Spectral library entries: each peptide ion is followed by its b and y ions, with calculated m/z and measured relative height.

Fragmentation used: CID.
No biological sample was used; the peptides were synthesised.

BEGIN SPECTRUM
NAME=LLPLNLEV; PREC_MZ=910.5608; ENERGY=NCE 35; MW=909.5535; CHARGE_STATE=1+
m/e & Rel. Int. % & assignment \\
437.312 & 2 & b4 \\
474.256 & 1 & y4 \\
551.355 & 7 & b5 \\
664.439 & 25 & b6 \\
684.393 & 100 & y6 \\
793.482 & 30 & b7 \\
END SPECTRUM

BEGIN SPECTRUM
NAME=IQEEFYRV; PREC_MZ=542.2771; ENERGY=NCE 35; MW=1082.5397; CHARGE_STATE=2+
m/e & Rel. Int. % & assignment \\
242.150 & 32 & b2 \\
274.187 & 8 & y2 \\
371.193 & 10 & b3 \\
437.251 & 11 & y3 \\
483.738 & 86 & b7 2+ \\
485.735 & 14 & y7 2+ \\
500.235 & 10 & b4 \\
584.319 & 13 & y4 \\
647.304 & 3 & b5 \\
713.362 & 19 & y5 \\
810.367 & 3 & b6 \\
842.404 & 100 & y6 \\
966.468 & 2 & b7 \\
970.463 & 3 & y7 \\
END SPECTRUM

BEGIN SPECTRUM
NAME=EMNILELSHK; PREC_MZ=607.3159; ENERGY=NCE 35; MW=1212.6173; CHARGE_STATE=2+
m/e & Rel. Int. % & assignment \\
261.090 & 5 & b2 \\
284.172 & 5 & y2 \\
371.204 & 15 & y3 \\
375.133 & 12 & b3 \\
420.253 & 2 & y7 2+ \\
477.274 & 24 & y8 2+ \\
484.288 & 24 & y4 \\
488.217 & 9 & b4 \\
534.263 & 1 & b9 2+ \\
542.795 & 15 & y9 2+ \\
613.330 & 22 & y5 \\
726.414 & 100 & y6 \\
730.344 & 5 & b6 \\
839.499 & 15 & y7 \\
843.428 & 3 & b7 \\
930.460 & 1 & b8 \\
953.541 & 23 & y8 \\
1067.519 & 5 & b9 \\
END SPECTRUM

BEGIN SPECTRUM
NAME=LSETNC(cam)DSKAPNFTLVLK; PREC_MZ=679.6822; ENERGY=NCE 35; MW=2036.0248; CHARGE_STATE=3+
m/e & Rel. Int. % & assignment \\
201.123 & 2 & b2 \\
260.197 & 2 & y2 \\
330.166 & 2 & b3 \\
359.265 & 1 & y3 \\
431.214 & 4 & b4 \\
466.284 & 39 & y8 2+ \\
472.349 & 2 & y4 \\
501.803 & 8 & y9 2+ \\
518.224 & 3 & b9 2+ \\
545.257 & 20 & b5 \\
553.743 & 10 & b10 2+ \\
565.850 & 5 & y10 2+ \\
573.397 & 5 & y5 \\
609.366 & 27 & y11 2+ \\
659.291 & 5 & b12 2+ \\
666.880 & 7 & y12 2+ \\
705.287 & 1 & b6 \\
720.465 & 7 & y6 \\
732.825 & 2 & b13 2+ \\
746.895 & 22 & y13 2+ \\
783.349 & 2 & b14 2+ \\
803.917 & 30 & y14 2+ \\
820.314 & 7 & b7 \\
834.508 & 7 & y7 \\
839.891 & 1 & b15 2+ \\
854.440 & 57 & y15 2+ \\
889.425 & 4 & b16 2+ \\
907.346 & 2 & b8 \\
918.962 & 100 & y16 2+ \\
931.561 & 40 & y8 \\
945.967 & 3 & b17 2+ \\
962.478 & 65 & y17 2+ \\
1002.598 & 6 & y9 \\
1035.441 & 2 & b9 \\
1106.478 & 12 & b10 \\
END SPECTRUM

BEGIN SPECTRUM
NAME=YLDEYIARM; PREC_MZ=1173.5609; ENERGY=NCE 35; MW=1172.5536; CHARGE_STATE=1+
m/e & Rel. Int. % & assignment \\
392.182 & 1 & b3 \\
490.281 & 1 & y4 \\
521.224 & 2 & b4 \\
653.344 & 28 & y5 \\
684.288 & 4 & b5 \\
782.387 & 100 & y6 \\
797.372 & 2 & b6 \\
868.409 & 1 & b7 \\
897.413 & 6 & y7 \\
1010.498 & 1 & y8 \\
1024.510 & 21 & b8 \\
END SPECTRUM

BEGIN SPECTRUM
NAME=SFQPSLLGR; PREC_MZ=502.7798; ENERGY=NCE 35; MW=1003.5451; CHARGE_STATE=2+
m/e & Rel. Int. % & assignment \\
175.119 & 3 & y1 \\
229.658 & 3 & y4 2+ \\
232.140 & 9 & y2 \\
235.108 & 13 & b2 \\
345.224 & 8 & y3 \\
363.166 & 20 & b3 \\
385.730 & 36 & y7 2+ \\
458.309 & 4 & y4 \\
459.264 & 7 & y8 2+ \\
460.219 & 2 & b4 \\
545.341 & 3 & y5 \\
642.393 & 100 & y6 \\
660.335 & 3 & b6 \\
770.452 & 16 & y7 \\
773.419 & 3 & b7 \\
830.441 & 1 & b8 \\
END SPECTRUM

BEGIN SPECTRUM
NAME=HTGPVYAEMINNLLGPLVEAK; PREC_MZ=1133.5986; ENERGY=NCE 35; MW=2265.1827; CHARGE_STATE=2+
m/e & Rel. Int. % & assignment \\
347.193 & 7 & y3 \\
446.261 & 12 & y4 \\
492.257 & 8 & b5 \\
559.345 & 2 & y5 \\
607.287 & 3 & b11 2+ \\
640.882 & 3 & y12 2+ \\
655.320 & 14 & b6 \\
656.398 & 37 & y6 \\
664.309 & 5 & b12 2+ \\
706.403 & 3 & y13 2+ \\
713.419 & 100 & y7 \\
720.851 & 5 & b13 2+ \\
726.357 & 8 & b7 \\
777.393 & 3 & b14 2+ \\
805.903 & 7 & b15 2+ \\
806.442 & 5 & y15 2+ \\
826.503 & 36 & y8 \\
854.430 & 5 & b16 2+ \\
855.400 & 24 & b8 \\
887.974 & 7 & y16 2+ \\
910.972 & 5 & b17 2+ \\
937.508 & 2 & y17 2+ \\
939.587 & 10 & y9 \\
960.506 & 10 & b18 2+ \\
986.440 & 17 & b9 \\
1014.545 & 3 & y19 2+ \\
1025.027 & 3 & b19 2+ \\
1053.630 & 15 & y10 \\
1060.546 & 12 & b20 2+ \\
1099.524 & 31 & b10 \\
1167.673 & 29 & y11 \\
1213.567 & 8 & b11 \\
1280.757 & 17 & y12 \\
1327.610 & 7 & b12 \\
1411.798 & 20 & y13 \\
1440.694 & 17 & b13 \\
1540.840 & 14 & y14 \\
1553.778 & 41 & b14 \\
1610.800 & 15 & b15 \\
1611.877 & 69 & y15 \\
1774.941 & 7 & y16 \\
1820.936 & 2 & b17 \\
1920.005 & 2 & b18 \\
END SPECTRUM

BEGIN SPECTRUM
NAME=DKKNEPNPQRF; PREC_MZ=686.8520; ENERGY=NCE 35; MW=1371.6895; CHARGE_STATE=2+
m/e & Rel. Int. % & assignment \\
244.129 & 2 & b2 \\
322.187 & 2 & y2 \\
372.224 & 3 & b3 \\
486.267 & 3 & b4 \\
547.299 & 17 & y4 \\
565.291 & 34 & y9 2+ \\
604.313 & 14 & b10 2+ \\
615.310 & 14 & b5 \\
629.339 & 100 & y10 2+ \\
661.342 & 3 & y5 \\
758.394 & 52 & y6 \\
826.405 & 8 & b7 \\
887.437 & 12 & y7 \\
1001.480 & 31 & y8 \\
1051.517 & 2 & b9 \\
1129.575 & 7 & y9 \\
END SPECTRUM

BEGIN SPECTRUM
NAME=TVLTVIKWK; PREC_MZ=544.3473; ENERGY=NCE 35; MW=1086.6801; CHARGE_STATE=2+
m/e & Rel. Int. % & assignment \\
201.123 & 24 & b2 \\
314.207 & 8 & b3 \\
333.192 & 14 & y2 \\
337.223 & 2 & y5 2+ \\
387.747 & 4 & y6 2+ \\
415.255 & 9 & b4 \\
444.289 & 100 & y7 2+ \\
461.287 & 11 & y3 \\
471.295 & 2 & b8 2+ \\
493.823 & 4 & y8 2+ \\
514.324 & 7 & b5 \\
574.371 & 30 & y4 \\
627.408 & 4 & b6 \\
673.440 & 29 & y5 \\
755.503 & 2 & b7 \\
774.487 & 56 & y6 \\
887.571 & 85 & y7 \\
941.582 & 9 & b8 \\
END SPECTRUM